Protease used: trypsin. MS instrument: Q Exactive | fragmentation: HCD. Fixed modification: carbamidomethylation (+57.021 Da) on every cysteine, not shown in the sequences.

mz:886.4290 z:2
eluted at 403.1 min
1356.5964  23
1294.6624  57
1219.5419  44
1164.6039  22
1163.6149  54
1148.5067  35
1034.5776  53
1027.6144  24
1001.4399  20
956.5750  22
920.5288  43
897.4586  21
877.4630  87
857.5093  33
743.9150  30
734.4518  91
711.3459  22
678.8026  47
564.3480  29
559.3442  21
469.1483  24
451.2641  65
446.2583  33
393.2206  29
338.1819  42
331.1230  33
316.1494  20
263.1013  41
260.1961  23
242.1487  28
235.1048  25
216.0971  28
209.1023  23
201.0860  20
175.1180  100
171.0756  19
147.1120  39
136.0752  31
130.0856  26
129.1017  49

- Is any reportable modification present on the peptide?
  No.

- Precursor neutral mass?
  Mass (neutral) 1770.843 Da, computed as (m/z − 1.00728) × 2.

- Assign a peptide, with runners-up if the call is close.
  1. FDSGAMENWGLILYR: very high, 99%

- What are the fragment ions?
  immonium Y: 136.0752
y1: 175.1180
SGA internal: 216.0971
a2: 235.1048
b2: 263.1013
DSGA internal: 331.1230
y2: 338.1819
y3: 451.2641
y4: 564.3480
y6: 734.4518
y7: 920.5288
y8: 1034.5776
y9: 1163.6149
y10: 1294.6624
Apparently also in the isolation window: QCASGLQAVANIIGEIK (2+), giving y1 147.1120, y2 260.1961, y4 446.2583, y5 559.3442, y8 857.5093, y9 956.5750, y10 1027.6144